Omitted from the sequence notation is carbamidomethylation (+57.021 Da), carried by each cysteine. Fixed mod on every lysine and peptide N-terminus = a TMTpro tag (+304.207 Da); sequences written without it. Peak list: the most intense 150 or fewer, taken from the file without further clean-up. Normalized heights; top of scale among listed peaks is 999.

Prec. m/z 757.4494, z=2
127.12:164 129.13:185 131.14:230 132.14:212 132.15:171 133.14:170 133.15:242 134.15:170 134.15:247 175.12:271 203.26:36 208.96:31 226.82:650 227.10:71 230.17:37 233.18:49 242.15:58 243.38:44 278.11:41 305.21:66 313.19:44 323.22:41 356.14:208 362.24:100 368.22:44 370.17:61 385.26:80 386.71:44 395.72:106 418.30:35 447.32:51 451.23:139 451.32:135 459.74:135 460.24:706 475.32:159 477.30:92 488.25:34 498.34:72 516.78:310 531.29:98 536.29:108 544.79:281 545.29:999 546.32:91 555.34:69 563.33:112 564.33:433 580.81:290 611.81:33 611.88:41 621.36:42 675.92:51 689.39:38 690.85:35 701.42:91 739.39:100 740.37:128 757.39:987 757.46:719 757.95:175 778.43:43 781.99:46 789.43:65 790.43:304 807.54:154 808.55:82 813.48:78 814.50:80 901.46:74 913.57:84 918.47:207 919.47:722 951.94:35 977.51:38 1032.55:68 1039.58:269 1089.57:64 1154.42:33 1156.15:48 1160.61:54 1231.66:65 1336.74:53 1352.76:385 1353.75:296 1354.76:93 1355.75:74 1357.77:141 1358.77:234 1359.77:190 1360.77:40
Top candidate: GIPELVLTPDR
Confidence: highly likely
Mods: only the fixed ones
Intensity explained: 21%
Cleavages seen: 7 of 10
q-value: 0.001
From protein: Acriflavin resistance protein (B9G79_12980, A0A1Z3NAF2)
Residues: 714-724
Taxon: Bdellovibrio bacteriovorus
Matched peaks: 127.12 (reporter ion), 129.13 (reporter ion), 131.14 (reporter ion), 132.14 (reporter ion), 132.15 (reporter ion), 133.14 (reporter ion), 133.15 (reporter ion), 134.15 (reporter ion), 134.15 (reporter ion), 175.12 (y1+), 305.21 (intact tag), 362.24 (b1+), 370.17 (y3-NH3+), 447.32 (a2+), 475.32 (b2+), 488.25 (y4+), 701.42 (b4+), 813.48 (y7+), 814.50 (b5+), 913.57 (b6+), 1039.58 (y9+)

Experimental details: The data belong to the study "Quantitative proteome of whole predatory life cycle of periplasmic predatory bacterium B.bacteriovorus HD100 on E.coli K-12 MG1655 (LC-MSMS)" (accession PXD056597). Species: Bdellovibrio bacteriovorus HD100. Proteins were digested with trypsin. These spectra were measured on Orbitrap Fusion Lumos.